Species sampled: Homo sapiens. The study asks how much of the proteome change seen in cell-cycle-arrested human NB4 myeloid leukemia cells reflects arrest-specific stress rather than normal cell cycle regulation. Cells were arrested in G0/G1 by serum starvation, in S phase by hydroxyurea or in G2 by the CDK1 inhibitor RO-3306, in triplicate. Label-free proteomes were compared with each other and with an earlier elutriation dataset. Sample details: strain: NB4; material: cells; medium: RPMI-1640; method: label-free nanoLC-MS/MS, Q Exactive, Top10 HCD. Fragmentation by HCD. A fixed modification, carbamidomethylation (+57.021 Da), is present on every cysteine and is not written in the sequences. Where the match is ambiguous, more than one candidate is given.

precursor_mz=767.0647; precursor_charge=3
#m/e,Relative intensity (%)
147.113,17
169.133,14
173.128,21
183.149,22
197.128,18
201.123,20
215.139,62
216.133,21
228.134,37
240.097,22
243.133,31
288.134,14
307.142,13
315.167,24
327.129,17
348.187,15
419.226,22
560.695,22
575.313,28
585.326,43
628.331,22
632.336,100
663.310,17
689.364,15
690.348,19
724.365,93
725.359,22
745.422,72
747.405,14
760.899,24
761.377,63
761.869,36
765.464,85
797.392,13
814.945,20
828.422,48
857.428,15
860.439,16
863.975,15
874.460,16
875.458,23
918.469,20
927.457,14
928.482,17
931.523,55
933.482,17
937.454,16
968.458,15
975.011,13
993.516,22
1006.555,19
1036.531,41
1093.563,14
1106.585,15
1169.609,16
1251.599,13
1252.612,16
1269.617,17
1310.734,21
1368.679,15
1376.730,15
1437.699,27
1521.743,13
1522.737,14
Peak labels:
m/z 147.113: y1
m/z 348.187: y4
m/z 419.226: y5
m/z 575.313: y7
m/z 632.336: y8
m/z 745.422: y9
m/z 931.523: y11
m/z 863.975: y18++
m/z 1036.531: y21++
m/z 228.134: b2
m/z 315.167: b3
m/z 828.422: b7
m/z 1269.617: b11
m/z 1368.679: b12
m/z 216.133: y2-H2O
m/z 1251.599: b11-H2O
m/z 1437.699: b13-H2O
m/z 1252.612: b11-H2O iso1
First choice: (carb)-ALSEEVRPQDTVSVIGGVAGGSK
Probability: 0.99
Modified residues: carbamylation on the N-terminus; Theoretical neutral mass: 2298.1816 Da; Precursor error: -4.0 ppm; Explained intensity: 35%; Protein match: Puromycin-sensitive aminopeptidase (NPEPPS, P55786); Residues: 799-821; Observed mass: 2298.172 Da; Residues whose order the peaks leave open: A1-L2, V6-R7, P8-T11, S13-V14, G17-V18, G20-S22